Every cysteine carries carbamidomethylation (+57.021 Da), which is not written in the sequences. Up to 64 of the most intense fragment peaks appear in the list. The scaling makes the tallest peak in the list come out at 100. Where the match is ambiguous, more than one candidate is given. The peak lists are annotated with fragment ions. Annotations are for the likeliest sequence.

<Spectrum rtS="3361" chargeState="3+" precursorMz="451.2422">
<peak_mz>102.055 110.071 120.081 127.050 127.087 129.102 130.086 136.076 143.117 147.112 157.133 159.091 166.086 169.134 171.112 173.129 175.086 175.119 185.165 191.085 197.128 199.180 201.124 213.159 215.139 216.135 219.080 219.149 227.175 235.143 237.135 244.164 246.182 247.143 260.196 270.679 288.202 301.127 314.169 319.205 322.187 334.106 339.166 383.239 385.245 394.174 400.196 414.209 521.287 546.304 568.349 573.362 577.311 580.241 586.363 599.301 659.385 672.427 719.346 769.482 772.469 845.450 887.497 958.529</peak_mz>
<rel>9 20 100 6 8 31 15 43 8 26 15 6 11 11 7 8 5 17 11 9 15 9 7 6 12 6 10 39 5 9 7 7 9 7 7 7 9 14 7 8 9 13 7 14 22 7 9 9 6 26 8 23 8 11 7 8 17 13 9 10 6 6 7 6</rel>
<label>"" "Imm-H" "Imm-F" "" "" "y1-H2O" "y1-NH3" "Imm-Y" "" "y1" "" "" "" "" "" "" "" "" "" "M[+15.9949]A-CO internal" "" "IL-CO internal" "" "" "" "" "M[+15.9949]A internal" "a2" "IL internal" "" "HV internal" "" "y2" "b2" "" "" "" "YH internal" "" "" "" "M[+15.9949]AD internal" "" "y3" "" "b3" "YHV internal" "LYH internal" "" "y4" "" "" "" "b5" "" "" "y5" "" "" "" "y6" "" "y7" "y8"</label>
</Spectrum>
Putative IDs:
1. FVM[+15.9949]ADILYHVK [0.99]
Theoretical neutral mass: 1350.7006 Da | Precursor mass error: +3.1 ppm | Measured neutral mass: 1350.705 Da | Order not shown by the fragments: F1-V2

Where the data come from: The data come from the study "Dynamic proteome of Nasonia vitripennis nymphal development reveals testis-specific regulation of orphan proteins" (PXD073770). The sample was obtained from Nasonia vitripennis. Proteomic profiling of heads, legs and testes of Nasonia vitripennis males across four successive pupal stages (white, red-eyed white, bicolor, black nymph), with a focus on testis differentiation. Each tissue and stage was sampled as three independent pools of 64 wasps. Digestion: trypsin. Acquisition was done on Q Exactive HF.